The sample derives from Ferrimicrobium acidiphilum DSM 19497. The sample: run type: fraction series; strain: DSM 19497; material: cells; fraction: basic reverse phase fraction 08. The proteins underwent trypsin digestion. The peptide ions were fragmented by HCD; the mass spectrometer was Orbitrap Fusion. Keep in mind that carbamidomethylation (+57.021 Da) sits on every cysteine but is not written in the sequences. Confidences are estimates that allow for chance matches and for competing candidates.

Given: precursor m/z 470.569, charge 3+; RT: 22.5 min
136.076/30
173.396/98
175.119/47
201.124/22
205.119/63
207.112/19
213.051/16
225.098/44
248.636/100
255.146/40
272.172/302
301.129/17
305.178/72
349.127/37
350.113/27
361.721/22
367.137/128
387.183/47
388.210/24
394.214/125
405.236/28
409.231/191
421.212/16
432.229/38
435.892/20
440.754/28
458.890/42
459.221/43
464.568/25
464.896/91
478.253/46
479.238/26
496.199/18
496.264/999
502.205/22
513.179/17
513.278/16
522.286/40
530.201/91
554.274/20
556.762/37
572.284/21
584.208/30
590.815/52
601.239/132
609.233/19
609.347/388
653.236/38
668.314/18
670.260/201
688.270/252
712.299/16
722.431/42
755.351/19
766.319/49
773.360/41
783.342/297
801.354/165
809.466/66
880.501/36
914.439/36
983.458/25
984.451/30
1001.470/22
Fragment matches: 175.119 [y1 +R], 272.172 [y2 +P], 409.231 [y3 +H], 205.119 [y3^2], 496.264 [y4 +S], 248.636 [y4^2], 609.347 [y5 +I], 305.178 [y5^2], 722.431 [y6 +L], 361.721 [y6^2], 809.466 [y7 +S], 405.236 [y7^2], 880.501 [y8 +A], 440.754 [y8^2], 522.286 [y9^2 +Y], 590.815 [y10^2 +H], 394.214 [y10^3], 432.229 [y11^3 +N], 367.137 [b3 +DNH], 530.201 [b4 +Y], 601.239 [b5 +A], 688.270 [b6 +S], 801.354 [b7 +L], 914.439 [b8 +I], 1001.470 [b9 +S], 255.146 [y2-NH3], 478.253 [y4-H2O], 479.238 [y4-NH3], 513.278 [y9-H2O^2], 213.051 [b2-NH3], 349.127 [b3-H2O], 350.113 [b3-NH3], 513.179 [b4-NH3], 584.208 [b5-NH3], 670.260 [b6-H2O], 783.342 [b7-H2O], 983.458 [b9-H2O], 984.451 [b9-NH3], 502.205 [a4], 773.360 [a7], 464.568 [precursor-H2O^3], 464.896 [precursor-NH3^3], 201.124 [int. SL], 225.098 [int. SH], 301.129 [int. HY], 136.076 [Y immonium]
Suggested sequence: DNHYASLISHPR - firm, 99%
Theoretical neutral mass: 1408.6848 Da
Cleavages seen: 11 of 11
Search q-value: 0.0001
Protein's organism: Ferrimicrobium acidiphilum
Observed mass: 1408.685 Da